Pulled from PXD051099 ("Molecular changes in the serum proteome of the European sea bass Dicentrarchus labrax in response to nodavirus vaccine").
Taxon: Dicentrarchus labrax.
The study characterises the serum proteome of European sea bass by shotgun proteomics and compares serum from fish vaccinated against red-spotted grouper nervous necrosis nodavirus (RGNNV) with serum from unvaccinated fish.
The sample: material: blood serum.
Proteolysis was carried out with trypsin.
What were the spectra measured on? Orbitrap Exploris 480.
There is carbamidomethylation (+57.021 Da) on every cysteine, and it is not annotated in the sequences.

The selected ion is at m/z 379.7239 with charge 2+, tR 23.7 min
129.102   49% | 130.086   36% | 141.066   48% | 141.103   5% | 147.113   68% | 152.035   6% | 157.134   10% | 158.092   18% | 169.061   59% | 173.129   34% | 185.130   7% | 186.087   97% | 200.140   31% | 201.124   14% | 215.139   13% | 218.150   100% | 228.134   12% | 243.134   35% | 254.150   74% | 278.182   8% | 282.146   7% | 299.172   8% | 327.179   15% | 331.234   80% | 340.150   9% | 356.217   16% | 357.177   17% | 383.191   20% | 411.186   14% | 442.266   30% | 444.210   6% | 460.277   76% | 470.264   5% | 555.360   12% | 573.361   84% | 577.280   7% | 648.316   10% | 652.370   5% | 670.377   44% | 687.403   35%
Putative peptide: ANIEIAK
Probability correct: 0.99
Alternative assignments: none
Calculated monoisotopic mass: 757.4334 Da | Precursor error: -0.2 ppm | Matched intensity: 79% | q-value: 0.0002 | Measured neutral mass: 757.433 Da
Assigned peaks: 129.102 y1-H2O+, 130.086 y1-NH3+, 147.113 y1+, 157.134 int(IA-CO), 158.092 a2+, 169.061 b2-NH3+, 185.130 int(IA), 186.087 b2+, 200.140 y2-H2O+, 201.124 y2-NH3+, 215.139 int(IE-CO), 218.150 y2+, 228.134 int(NI), 243.134 int(IE), 278.182 y5-H2O++, 282.146 b3-NH3+, 299.172 b3+, 331.234 y3+, 356.217 int(IEI), 357.177 int(NIE), 411.186 b4-NH3+, 442.266 y4-H2O+, 460.277 y4+, 470.264 int(NIEI), 573.361 y5+, 670.377 y6-NH3+, 687.403 y6+